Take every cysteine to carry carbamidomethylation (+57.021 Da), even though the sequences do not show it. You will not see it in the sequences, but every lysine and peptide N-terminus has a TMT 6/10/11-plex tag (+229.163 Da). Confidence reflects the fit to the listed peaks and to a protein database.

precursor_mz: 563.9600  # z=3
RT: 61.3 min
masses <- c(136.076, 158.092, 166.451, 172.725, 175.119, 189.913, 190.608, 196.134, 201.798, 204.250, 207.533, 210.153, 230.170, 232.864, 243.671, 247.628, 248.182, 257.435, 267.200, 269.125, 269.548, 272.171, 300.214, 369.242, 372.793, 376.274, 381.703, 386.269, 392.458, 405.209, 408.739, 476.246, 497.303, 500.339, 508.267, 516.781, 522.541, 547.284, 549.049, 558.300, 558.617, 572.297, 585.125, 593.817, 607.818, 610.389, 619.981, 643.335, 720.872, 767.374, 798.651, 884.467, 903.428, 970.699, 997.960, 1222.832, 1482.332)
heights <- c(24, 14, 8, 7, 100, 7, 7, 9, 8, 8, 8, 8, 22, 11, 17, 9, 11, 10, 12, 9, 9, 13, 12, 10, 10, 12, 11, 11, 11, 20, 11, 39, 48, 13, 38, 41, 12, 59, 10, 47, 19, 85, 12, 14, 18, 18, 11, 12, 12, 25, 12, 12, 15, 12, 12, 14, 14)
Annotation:
y1: 175.119
y3: 405.209
y4: 476.246
y5: 547.284
y9: 903.428
b1: 386.269
b7²⁺: 508.267
b8²⁺: 572.297
b9²⁺: 607.818
b10²⁺: 643.335
y1-NH3: 158.092
b2-NH3: 497.303
b3-NH3: 610.389
b6-NH3: 884.467
intact tag: 230.170
Candidate: RQLCGGNQAATER, probability 99%
Mods: only the fixed ones; Bonds covered: 7 of 12; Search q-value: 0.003; Species: Homo sapiens; Order taken from the database: Q2-C4, G5-N7, T11-E12

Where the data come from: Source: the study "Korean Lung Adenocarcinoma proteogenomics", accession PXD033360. Species sampled: Homo sapiens. The sample: material: lung tissue; clinical group: never-smoker lung adenocarcinoma without EGFR or ALK alteration; extract: tryptic peptides, high-pH reversed-phase fraction, global proteome; fraction: 3. Protease for the digest: trypsin. How were the spectra acquired? On Q Exactive, using HCD.